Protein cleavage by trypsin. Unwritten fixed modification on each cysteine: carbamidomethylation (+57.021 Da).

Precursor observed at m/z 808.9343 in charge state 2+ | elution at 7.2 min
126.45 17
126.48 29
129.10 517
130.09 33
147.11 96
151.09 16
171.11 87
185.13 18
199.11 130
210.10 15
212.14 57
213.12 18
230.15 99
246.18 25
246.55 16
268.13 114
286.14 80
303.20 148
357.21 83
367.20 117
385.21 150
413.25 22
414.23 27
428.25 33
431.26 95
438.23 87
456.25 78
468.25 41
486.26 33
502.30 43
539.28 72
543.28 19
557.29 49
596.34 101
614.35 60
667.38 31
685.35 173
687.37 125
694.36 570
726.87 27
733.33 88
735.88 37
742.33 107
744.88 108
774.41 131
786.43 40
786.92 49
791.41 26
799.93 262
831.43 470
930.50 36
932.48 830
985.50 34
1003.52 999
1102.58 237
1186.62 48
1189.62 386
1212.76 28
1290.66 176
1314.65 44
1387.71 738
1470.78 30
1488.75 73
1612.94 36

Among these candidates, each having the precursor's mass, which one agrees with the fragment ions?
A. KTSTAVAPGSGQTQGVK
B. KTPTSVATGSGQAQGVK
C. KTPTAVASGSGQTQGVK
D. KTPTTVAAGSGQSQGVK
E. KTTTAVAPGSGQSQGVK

B - KTPTSVATGSGQAQGVK.

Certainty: 99%
Peaks accounted for:
| m/z | ion |
|---|---|
| 129.10 | y1-H2O+ |
| 130.09 | y1-NH3+ |
| 147.11 | y1+ |
| 171.11 | int VA |
| 199.11 | int TP |
| 212.14 | b2-H2O+ |
| 213.12 | b2-NH3+ |
| 230.15 | b2+ |
| 246.18 | y2+ |
| 268.13 | int PTS-H2O |
| 286.14 | int PTS |
| 303.20 | y3+ |
| 385.21 | b8-NH3++ |
| 413.25 | y4-H2O+ |
| 414.23 | y4-NH3+ |
| 428.25 | b4+ |
| 431.26 | y4+ |
| 456.25 | int PTSVA |
| 502.30 | y5+ |
| 543.28 | y12-NH3++ |
| 557.29 | int PTSVAT |
| 596.34 | b6-H2O+ |
| 614.35 | b6+ |
| 667.38 | b7-H2O+ |
| 685.35 | y15-H2O++ |
| 687.37 | y7+ |
| 694.36 | y15++ |
| 726.87 | b16-H2O++ |
| 735.88 | b16++ |
| 744.88 | y16++ |
| 774.41 | y8+ |
| 786.43 | b8+ |
| 799.93 | prec-H2O++ |
| 831.43 | y9+ |
| 930.50 | b10+ |
| 932.48 | y10+ |
| 985.50 | y11-H2O+ |
| 1003.52 | y11+ |
| 1102.58 | y12+ |
| 1186.62 | b13+ |
| 1189.62 | y13+ |
| 1290.66 | y14+ |
| 1314.65 | b14+ |
| 1387.71 | y15+ |
| 1470.78 | b16+ |
| 1488.75 | y16+ |